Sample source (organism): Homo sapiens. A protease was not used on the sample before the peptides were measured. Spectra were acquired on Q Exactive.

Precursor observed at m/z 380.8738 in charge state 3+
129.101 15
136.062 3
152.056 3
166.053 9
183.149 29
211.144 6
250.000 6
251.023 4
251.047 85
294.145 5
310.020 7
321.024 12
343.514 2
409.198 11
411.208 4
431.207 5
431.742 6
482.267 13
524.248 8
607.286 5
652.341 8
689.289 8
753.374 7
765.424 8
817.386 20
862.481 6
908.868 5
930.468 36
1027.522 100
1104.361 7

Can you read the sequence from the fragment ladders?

Charge 3+ and m/z 380.8738 put the neutral mass of the precursor at 1139.600 Da.

The y series is read from the C-terminus and starts from water plus a proton (19.018):
y1 166.053: +147.035 = M(+15.99)
y2 294.145: +128.092 = K
y3 431.207: +137.062 = H
y5 689.289: +258.082 = tentatively E + E
y6 817.386: +128.097 = K
y7 930.468: +113.082 = L/I
y8 1027.522: +97.054 = P
From the final y ion to the full peptide (MH+): 113.08 = L/I

What the steps support is LPLK(258.082 Da)HKM[Oxidation]; they leave the rest open. Any L could be I.

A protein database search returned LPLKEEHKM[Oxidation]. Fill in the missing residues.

Gap 258.082 -> EE (258.085)
The whole peptide comes to 1139.601 Da, against 1139.600 measured.

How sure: secure
Explained peaks: 166.053 [y1 +M[Oxidation]], 294.145 [y2 +K], 431.207 [y3 +H], 689.289 [y5 +EE], 817.386 [y6 +K], 409.198 [y6++], 930.468 [y7 +L], 1027.522 [y8 +P], 211.144 [b2 +LP], 183.149 [a2], 524.248 [internal-KEEH]